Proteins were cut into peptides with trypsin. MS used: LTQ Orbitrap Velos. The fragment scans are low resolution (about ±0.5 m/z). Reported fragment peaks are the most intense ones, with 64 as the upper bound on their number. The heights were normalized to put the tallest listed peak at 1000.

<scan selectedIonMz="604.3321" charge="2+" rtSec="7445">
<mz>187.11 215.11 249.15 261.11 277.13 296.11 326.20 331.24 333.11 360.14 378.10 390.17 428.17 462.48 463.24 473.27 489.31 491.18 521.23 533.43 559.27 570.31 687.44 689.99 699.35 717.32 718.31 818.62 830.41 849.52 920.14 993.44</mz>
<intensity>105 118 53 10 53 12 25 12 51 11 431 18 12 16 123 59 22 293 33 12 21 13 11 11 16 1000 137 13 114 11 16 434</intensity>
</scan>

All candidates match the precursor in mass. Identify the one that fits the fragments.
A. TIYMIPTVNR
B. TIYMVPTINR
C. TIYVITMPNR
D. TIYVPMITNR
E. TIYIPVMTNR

Answer: E (TIYIPVMTNR). The matched b and y ions number 6 for A, 5 for B, 4 for C, 6 for D and 10 for E.

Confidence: high
Assignments:
* 187.11 = a2
* 215.11 = b2
* 360.14 = b3-H2O
* 378.10 = b3
* 390.17 = y3
* 463.24 = a4
* 473.27 = b4-H2O
* 491.18 = b4
* 521.23 = y4
* 570.31 = b5-H2O
* 699.35 = y6-H2O
* 717.32 = y6
* 718.31 = y6 M+1
* 830.41 = y7
* 993.44 = y8